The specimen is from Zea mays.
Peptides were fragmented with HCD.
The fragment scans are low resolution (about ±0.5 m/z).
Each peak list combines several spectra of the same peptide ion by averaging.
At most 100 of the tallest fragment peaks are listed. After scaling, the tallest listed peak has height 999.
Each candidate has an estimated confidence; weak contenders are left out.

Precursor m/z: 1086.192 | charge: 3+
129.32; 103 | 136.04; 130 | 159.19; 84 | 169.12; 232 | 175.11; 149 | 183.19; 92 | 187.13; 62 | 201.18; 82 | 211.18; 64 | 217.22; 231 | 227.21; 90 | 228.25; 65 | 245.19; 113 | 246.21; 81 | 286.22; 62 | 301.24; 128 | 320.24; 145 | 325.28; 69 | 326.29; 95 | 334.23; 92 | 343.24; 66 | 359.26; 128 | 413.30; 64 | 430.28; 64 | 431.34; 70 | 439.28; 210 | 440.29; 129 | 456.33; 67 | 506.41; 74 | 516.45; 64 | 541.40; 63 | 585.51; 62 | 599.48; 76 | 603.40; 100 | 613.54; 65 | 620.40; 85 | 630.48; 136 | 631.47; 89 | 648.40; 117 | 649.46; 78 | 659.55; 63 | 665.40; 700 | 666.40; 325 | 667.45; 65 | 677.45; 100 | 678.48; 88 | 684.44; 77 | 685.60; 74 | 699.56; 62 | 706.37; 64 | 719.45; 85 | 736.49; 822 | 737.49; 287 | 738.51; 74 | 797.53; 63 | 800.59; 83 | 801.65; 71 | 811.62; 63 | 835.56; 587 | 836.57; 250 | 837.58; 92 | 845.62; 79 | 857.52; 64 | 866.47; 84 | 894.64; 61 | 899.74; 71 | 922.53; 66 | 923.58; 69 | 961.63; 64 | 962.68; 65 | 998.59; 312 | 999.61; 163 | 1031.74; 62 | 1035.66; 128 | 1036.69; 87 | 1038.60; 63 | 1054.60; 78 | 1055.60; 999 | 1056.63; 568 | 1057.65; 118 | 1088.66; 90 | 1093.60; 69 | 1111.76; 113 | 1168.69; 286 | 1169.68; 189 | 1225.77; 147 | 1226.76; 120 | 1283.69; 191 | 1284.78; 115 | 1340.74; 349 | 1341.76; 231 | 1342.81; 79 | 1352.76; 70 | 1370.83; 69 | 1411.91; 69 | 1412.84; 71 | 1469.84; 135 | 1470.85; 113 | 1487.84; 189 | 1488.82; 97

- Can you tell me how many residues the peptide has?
  Peptide length = 29 residues.

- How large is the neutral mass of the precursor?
  From (m/z − 1.00728) × 3 we get 3255.554 Da.

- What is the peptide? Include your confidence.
  LMNPIDTHLSTFVNGEFGDLGYVAPEYTR, confident

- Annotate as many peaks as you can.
  imm(Y)	136.04
y1	175.11
a2	217.22
b2-H2O	227.21
b2	245.19
b3	359.26
y3	439.28
b4	456.33
a5	541.40
y5-NH3	648.40
y5	665.40
y5 iso1	666.40
b6	684.44
y6-NH3	719.45
y6	736.49
y6 iso1	737.49
y7	835.56
y7 iso1	836.57
b8	922.53
y8	998.59
y8 iso1	999.61
b9	1035.66
b9 iso1	1036.69
y9-NH3	1038.60
y9	1055.60
y9 iso1	1056.63
y20^2	1111.76
y10	1168.69
y10 iso1	1169.68
y11	1283.69
y11 iso1	1284.78
y12	1340.74
y12 iso1	1341.76
b12-H2O	1352.76
b12	1370.83
b13	1469.84
b13 iso1	1470.85
y13	1487.84
y13 iso1	1488.82

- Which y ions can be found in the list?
  y1, y3, y5, y6, y7, y8, y9, y10, y11, y12, y13 and y20.